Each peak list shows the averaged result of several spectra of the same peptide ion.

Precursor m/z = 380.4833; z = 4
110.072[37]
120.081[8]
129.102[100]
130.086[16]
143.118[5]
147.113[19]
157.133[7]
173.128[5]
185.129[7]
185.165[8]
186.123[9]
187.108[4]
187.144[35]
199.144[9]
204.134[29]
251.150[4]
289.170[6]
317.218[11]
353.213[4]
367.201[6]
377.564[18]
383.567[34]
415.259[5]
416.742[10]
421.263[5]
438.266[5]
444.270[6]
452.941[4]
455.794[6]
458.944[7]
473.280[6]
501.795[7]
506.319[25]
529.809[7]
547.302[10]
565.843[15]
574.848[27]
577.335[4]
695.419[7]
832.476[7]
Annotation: 147.113: y1 +K | 204.134: y2 +G | 317.218: y3 +I | 455.794: y9²⁺ | 506.319: y10²⁺ +T | 574.848: y11²⁺ +H | 383.567: y11³⁺ | 421.263: y12³⁺ +I | 129.102: y1-H2O | 130.086: y1-NH3 | 186.123: y2-H2O | 187.108: y2-NH3 | 565.843: y11-H2O²⁺ | 251.150: IH internal | 110.072: Imm-H
Candidate peptides:
* VT[+57.0215]IHTARPGIVIGK (prob. 0.99)
PTMs: carbamidomethylation on T2
Intensity explained: 63%
Protein: Small ribosomal subunit protein uS3 (rpsC, P0A7V3)
Organism: Escherichia coli
Order taken from the database: V1-T2, A6-V11

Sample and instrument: Biological source: Escherichia coli. The method of fragmentation was HCD.